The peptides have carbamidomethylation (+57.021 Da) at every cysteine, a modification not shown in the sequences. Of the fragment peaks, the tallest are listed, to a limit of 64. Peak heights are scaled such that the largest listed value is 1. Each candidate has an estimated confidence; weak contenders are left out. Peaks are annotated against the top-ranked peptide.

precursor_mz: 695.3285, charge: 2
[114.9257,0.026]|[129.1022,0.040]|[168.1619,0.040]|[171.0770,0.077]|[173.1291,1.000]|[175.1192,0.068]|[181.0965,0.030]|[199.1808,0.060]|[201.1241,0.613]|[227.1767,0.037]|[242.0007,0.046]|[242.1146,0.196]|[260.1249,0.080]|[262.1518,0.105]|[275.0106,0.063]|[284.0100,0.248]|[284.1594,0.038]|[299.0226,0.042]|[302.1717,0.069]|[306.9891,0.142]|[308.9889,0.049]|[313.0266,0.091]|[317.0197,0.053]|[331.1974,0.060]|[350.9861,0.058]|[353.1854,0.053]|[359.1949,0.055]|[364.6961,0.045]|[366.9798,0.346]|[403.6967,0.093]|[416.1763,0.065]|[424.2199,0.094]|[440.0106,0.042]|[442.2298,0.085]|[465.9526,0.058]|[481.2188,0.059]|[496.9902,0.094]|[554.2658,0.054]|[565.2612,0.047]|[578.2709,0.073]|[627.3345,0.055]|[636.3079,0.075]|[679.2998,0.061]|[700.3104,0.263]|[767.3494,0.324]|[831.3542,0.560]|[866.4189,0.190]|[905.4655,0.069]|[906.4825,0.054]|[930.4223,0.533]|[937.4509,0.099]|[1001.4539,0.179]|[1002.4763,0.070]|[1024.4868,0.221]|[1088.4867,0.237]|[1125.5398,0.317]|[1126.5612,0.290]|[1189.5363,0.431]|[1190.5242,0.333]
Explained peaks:
mz,ion
175.1192,y1 +R
262.1518,y2 +S
700.3104,y5 +M(ox)QY
831.3542,y6 +M
416.1763,y6^2+
930.4223,y7 +V
1001.4539,y8 +A
1088.4867,y9 +S
1189.5363,y10 +T
201.1241,b2 +TV
302.1717,b3 +T
636.3079,y5-CH4SO
767.3494,y6-CH4SO
866.4189,y7-CH4SO
1024.4868,y9-CH4SO
1125.5398,y10-CH4SO
284.1594,b3-H2O
442.2298,b5-H2O
173.1291,a2
242.1146,TSA-H2O internal
260.1249,TSA internal
359.1949,VTSA internal
Candidate sequences:
1. TVTSAVMM(ox)QYSR [confident, 98%]
Mods: oxidation on M8 | Chemical formula: C57H96N16O20S2 | Precursor error: -0.3 ppm | Explained intensity: 64% | Source protein: E3 ubiquitin-protein ligase MYLIP (MYLIP, Q8WY64) | Residues: 279-290 | Taxon: Homo sapiens | Neutral mass: 1388.642 Da | Order not shown by the fragments: T1-V2, M8-Y10

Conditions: The sample analysed here came from Homo sapiens. The peptide ions were fragmented by HCD.